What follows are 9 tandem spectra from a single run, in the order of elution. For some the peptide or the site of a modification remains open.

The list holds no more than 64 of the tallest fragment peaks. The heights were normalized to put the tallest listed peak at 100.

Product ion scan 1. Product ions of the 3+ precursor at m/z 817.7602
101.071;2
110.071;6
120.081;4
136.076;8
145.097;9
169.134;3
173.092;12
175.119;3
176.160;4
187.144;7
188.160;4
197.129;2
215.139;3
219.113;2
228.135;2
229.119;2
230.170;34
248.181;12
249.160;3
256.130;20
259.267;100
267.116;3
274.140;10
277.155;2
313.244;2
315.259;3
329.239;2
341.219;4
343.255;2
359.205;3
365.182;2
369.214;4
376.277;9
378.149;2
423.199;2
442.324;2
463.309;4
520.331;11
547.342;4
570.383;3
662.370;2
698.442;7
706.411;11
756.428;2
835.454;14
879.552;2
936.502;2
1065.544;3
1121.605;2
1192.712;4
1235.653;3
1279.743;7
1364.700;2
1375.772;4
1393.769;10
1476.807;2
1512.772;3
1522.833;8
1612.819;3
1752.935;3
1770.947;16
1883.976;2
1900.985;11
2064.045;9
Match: TATIYMTFENSK(tmt)EWGSK(tmt)
Certainty: very strong
Peak assignments: {"376.277": "y1", "463.309": "y2", "520.331": "y3", "706.411": "y4", "835.454": "y5", "1192.712": "y6", "1279.743": "y7", "1522.833": "y9", "1770.947": "y11", "173.092": "b2", "274.140": "b3", "1375.772": "y8-H2O", "1752.935": "y11-H2O", "1883.976": "y12-H2O", "256.130": "b3-H2O", "369.214": "b4-H2O", "145.097": "a2", "120.081": "imm(F)", "136.076": "imm(Y)", "230.170": "intact tag"}

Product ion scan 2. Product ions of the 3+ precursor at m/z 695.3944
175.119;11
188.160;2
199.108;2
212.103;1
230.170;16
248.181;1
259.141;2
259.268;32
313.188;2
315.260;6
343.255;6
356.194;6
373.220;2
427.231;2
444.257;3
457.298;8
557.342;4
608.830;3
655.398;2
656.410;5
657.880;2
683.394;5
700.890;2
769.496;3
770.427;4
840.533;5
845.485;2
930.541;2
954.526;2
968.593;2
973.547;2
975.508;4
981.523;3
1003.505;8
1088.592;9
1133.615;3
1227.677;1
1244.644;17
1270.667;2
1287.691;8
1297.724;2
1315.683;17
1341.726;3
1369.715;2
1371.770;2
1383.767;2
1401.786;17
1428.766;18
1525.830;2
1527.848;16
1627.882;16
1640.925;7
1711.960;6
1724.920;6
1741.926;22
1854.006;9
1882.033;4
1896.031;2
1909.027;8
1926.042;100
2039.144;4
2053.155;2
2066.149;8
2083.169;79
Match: no reliable match

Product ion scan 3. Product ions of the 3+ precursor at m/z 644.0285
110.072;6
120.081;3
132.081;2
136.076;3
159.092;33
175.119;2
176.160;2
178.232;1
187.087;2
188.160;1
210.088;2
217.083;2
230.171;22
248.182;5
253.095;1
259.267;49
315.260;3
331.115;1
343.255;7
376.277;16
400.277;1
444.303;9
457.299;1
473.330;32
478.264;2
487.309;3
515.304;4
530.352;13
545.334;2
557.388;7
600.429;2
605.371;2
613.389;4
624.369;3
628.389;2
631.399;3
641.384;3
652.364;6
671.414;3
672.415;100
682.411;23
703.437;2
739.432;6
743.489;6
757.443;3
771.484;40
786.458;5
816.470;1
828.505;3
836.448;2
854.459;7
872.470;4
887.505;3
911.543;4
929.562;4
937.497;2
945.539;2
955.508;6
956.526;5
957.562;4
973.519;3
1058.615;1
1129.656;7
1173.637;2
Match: (tmt)-LTLDVWTDGS(-h2o)TGPK(tmt)
Certainty: weak
Other candidates: (tmt)-LTLDVWTDGST(-h2o)GPK(tmt) (very weak)
Peak assignments for the leading candidate: {"376.277": "y1", "473.330": "y2", "530.352": "y3", "631.399": "y4", "757.443": "y6", "872.470": "y7", "973.519": "y8", "343.255": "b1", "444.303": "b2", "557.388": "b3", "672.415": "b4", "771.484": "b5", "957.562": "b6", "1058.615": "b7", "1173.637": "b8", "613.389": "y4-H2O", "682.411": "y5-H2O", "739.432": "y6-H2O", "854.459": "y7-H2O", "955.508": "y8-H2O", "315.260": "a1", "743.489": "a5", "217.083": "internal TD", "159.092": "imm(W)", "230.171": "intact tag"}

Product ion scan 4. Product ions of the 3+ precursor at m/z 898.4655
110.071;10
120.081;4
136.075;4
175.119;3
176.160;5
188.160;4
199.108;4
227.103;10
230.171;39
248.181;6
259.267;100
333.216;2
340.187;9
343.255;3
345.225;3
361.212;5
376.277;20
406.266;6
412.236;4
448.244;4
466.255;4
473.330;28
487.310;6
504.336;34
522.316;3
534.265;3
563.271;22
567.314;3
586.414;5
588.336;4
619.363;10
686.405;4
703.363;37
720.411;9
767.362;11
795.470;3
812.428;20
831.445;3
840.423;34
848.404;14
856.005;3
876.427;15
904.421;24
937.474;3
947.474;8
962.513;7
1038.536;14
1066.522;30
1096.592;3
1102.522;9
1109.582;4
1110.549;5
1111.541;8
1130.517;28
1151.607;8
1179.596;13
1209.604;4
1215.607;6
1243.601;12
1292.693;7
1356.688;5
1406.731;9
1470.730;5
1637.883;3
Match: (tmt)-M(ox)FQDHPELLNIFNQTN(deam)QK(tmt) via the M+1 peak
Certainty: strong
Peak assignments: {"376.277": "y1", "504.336": "y2", "619.363": "y3", "720.411": "y4", "962.513": "y6", "1109.582": "y7", "767.362": "b4", "904.421": "b5", "1130.517": "b7", "1243.601": "b8", "1356.688": "b9", "1470.730": "b10", "487.310": "y2-NH3", "831.445": "y5-NH3", "588.336": "b3-CH4SO", "703.363": "b4-CH4SO", "840.423": "b5-CH4SO", "937.474": "b6-CH4SO", "1066.522": "b7-CH4SO", "1179.596": "b8-CH4SO", "1292.693": "b9-CH4SO", "1406.731": "b10-CH4SO", "876.427": "a5", "1102.522": "a7", "1215.607": "a8", "340.187": "internal PEL", "567.314": "internal PELLN", "110.071": "imm(H)", "120.081": "imm(F)", "230.171": "intact tag"}

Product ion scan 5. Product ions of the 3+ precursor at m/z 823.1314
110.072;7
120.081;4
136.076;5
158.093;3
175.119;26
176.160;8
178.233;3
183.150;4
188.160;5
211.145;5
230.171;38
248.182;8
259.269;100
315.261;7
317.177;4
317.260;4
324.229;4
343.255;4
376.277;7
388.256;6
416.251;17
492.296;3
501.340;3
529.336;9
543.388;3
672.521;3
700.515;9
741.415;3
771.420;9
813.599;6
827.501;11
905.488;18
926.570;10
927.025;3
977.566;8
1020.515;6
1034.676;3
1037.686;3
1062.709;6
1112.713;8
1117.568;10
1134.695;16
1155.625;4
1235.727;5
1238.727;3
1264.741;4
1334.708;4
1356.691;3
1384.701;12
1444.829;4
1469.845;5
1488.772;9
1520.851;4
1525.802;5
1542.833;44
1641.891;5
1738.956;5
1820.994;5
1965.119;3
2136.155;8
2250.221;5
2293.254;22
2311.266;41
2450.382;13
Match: (tmt)-LK(tmt)LPSDEYDVPLLITDR + a sodium ion in place of a proton (+21.982 Da) (site open)
Certainty: weak
Peak assignments: {"175.119": "y1", "827.501": "y7", "926.570": "y8", "343.255": "b1", "700.515": "b2", "813.599": "b3", "1134.695": "b6", "771.420": "b9 2+", "158.093": "y1-NH3", "315.261": "a1", "672.521": "a2", "324.229": "internal PLL", "136.076": "imm(Y)", "230.171": "intact tag"}

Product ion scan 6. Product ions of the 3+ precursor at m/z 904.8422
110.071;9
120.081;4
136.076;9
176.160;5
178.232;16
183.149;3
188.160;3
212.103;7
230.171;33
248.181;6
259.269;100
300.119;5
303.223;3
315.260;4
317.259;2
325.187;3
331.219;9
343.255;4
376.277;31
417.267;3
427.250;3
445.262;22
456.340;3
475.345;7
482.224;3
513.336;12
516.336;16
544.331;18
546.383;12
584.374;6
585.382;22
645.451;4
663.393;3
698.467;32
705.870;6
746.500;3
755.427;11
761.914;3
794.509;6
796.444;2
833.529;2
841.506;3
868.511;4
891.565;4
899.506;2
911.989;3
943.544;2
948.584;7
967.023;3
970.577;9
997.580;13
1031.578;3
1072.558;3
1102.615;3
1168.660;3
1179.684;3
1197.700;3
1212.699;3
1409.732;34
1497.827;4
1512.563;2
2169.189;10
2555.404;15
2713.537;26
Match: (tmt)-TNVPNIYAIGDIIEGPPLAHK(tmt) + a sodium ion in place of a proton (+21.982 Da) (site open)
Certainty: strong
Peak assignments: {"376.277": "y1", "513.336": "y2", "584.374": "y3", "794.509": "y5", "891.565": "y6", "948.584": "y7", "1212.699": "y9", "663.393": "y10 2+", "1497.827": "y12", "2169.189": "y18", "331.219": "b1", "445.262": "b2", "544.331": "b3", "755.427": "b5", "868.511": "b6", "1031.578": "b7", "1102.615": "b8", "427.250": "b2-H2O", "303.223": "a1", "417.267": "a2", "516.336": "a3", "325.187": "internal PNI", "110.071": "imm(H)", "136.076": "imm(Y)", "230.171": "intact tag"}

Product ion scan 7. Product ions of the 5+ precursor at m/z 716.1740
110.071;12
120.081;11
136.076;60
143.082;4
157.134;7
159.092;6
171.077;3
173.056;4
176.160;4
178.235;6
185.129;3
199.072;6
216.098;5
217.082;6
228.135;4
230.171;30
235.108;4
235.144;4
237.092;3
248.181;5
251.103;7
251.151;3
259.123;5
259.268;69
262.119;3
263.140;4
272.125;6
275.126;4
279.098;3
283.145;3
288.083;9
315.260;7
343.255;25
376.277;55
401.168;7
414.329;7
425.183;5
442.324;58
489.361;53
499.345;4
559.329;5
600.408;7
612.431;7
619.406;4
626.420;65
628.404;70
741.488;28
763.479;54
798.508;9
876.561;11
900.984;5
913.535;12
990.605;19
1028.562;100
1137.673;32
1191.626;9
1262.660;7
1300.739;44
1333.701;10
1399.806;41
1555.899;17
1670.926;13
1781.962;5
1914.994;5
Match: (tmt)-LVWLGDDYAALN(deam)TN(deam)EDGVVYFNIHHIK(tmt)
Certainty: moderate
Other candidates: (tmt)-LVWLGDDYAALNTN(deam)EDGVVYFNIHHIK(tmt) via the M+1 peak (very weak); (tmt)-LVWLGDDYAALN(deam)TNEDGVVYFNIHHIK(tmt) via the M+1 peak (very weak)
Peak assignments for the leading candidate: {"376.277": "y1", "489.361": "y2", "626.420": "y3", "763.479": "y4", "876.561": "y5", "990.605": "y6", "1137.673": "y7", "1300.739": "y8", "1399.806": "y9", "1555.899": "y11", "1670.926": "y12", "1914.994": "y14", "343.255": "b1", "442.324": "b2", "628.404": "b3", "741.488": "b4", "798.508": "b5", "913.535": "b6", "1028.562": "b7", "1191.626": "b8", "1262.660": "b9", "1333.701": "b10", "1781.962": "y13-H2O", "315.260": "a1", "414.329": "a2", "600.408": "a3", "143.082": "internal AA", "157.134": "internal AL-CO", "173.056": "internal GD", "185.129": "internal AL", "199.072": "internal N(deam)T-H2O", "217.082": "internal N(deam)T", "228.135": "internal NI", "235.108": "internal YA", "235.144": "internal VY-CO", "251.103": "internal DY-CO", "251.151": "internal IH", "262.119": "internal FN", "263.140": "internal VY", "272.125": "internal DGV", "275.126": "internal HH", "279.098": "internal DY", "288.083": "internal GDD", "401.168": "internal LGDD", "425.183": "internal YFN", "110.071": "imm(H)", "120.081": "imm(F)", "136.076": "imm(Y)", "159.092": "imm(W)", "230.171": "intact tag"}

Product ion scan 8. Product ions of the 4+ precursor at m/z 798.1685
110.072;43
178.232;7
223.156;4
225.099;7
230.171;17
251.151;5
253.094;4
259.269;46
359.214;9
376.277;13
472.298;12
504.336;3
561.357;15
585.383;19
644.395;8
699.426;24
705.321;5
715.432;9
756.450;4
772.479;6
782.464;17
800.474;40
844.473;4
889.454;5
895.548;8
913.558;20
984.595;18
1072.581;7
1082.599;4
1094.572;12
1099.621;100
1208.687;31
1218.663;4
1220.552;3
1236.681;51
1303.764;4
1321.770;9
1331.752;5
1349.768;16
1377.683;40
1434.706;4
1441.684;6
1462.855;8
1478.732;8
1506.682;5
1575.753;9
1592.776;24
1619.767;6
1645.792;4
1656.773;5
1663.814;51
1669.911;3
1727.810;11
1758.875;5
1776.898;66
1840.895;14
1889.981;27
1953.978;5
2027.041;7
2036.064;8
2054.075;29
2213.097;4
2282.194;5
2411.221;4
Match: (tmt)-ELLNTLADHLLANTPADVEEAM(ox)GQK(tmt) plus a sodium ion in place of a proton (+21.982 Da), site not determined
Certainty: strong
Peak assignments: {"376.277": "y1", "504.336": "y2", "561.357": "y3", "1441.684": "y11", "1656.773": "y13", "1727.810": "y14", "1840.895": "y15", "1953.978": "y16", "359.214": "b1", "472.298": "b2", "585.383": "b3", "699.426": "b4", "800.474": "b5", "913.558": "b6", "984.595": "b7", "1099.621": "b8", "1236.681": "b9", "1349.768": "b10", "1462.855": "b11", "2054.075": "b17", "2282.194": "b19", "2411.221": "b20", "644.395": "y4-CH4SO", "715.432": "y5-CH4SO", "844.473": "y6-CH4SO", "1072.581": "y8-CH4SO", "1377.683": "y11-CH4SO", "1478.732": "y12-CH4SO", "1592.776": "y13-CH4SO", "1663.814": "y14-CH4SO", "1776.898": "y15-CH4SO", "1889.981": "y16-CH4SO", "2027.041": "y17-CH4SO", "2213.097": "y19-CH4SO", "782.464": "b5-H2O", "895.548": "b6-H2O", "1082.599": "b8-NH3", "1218.663": "b9-H2O", "1331.752": "b10-H2O", "2036.064": "b17-H2O", "772.479": "a5", "1208.687": "a9", "1321.770": "a10", "223.156": "internal HL-CO", "225.099": "internal DH-CO", "251.151": "internal HL", "253.094": "internal DH", "110.072": "imm(H)", "230.171": "intact tag"}

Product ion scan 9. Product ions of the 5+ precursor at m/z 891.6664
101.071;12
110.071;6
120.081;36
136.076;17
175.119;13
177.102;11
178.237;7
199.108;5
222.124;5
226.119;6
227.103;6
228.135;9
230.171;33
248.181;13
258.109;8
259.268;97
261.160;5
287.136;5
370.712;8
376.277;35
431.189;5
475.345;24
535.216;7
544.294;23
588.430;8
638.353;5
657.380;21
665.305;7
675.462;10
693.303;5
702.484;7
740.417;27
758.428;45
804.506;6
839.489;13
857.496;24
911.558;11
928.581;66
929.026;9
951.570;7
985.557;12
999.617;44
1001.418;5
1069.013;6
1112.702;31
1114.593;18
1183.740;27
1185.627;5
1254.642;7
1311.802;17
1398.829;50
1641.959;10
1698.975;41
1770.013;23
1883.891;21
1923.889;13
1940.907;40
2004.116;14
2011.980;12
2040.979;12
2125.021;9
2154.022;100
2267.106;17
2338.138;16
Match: (tmt)-GQELTVQEASPESFEGVNIALFSAGGSVSQALAPEAVK(tmt)R with a sodium ion in place of a proton (+21.982 Da) (unlocalised)
Certainty: strong
Peak assignments: {"175.119": "y1", "702.484": "y4", "928.581": "y6", "999.617": "y7", "1112.702": "y8", "1183.740": "y9", "1311.802": "y10", "1398.829": "y11", "1641.959": "y14", "1698.975": "y15", "1770.013": "y16", "929.026": "y17 2+", "2004.116": "y18", "544.294": "b3", "657.380": "b4", "758.428": "b5", "857.496": "b6", "985.557": "b7", "1114.593": "b8", "1185.627": "b9", "1883.891": "b15", "1940.907": "b16", "2154.022": "b18", "2267.106": "b19", "2338.138": "b20", "911.558": "y6-NH3", "740.417": "b5-H2O", "839.489": "b6-H2O", "1923.889": "b16-NH3", "199.108": "internal PE-CO", "227.103": "internal PE", "228.135": "internal VQ", "258.109": "internal QE", "261.160": "internal LF", "287.136": "internal SQA", "101.071": "imm(Q)", "120.081": "imm(F)", "230.171": "intact tag"}

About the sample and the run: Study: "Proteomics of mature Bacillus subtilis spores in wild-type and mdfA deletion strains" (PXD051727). Sampled organism(s): Bacillus subtilis PY79. Conditions of this sample: strain: PY79; material: mature spores; extract: high pH reversed-phase peptide fraction; fraction: 5. For digestion, trypsin was used. Source instrument: Orbitrap Fusion.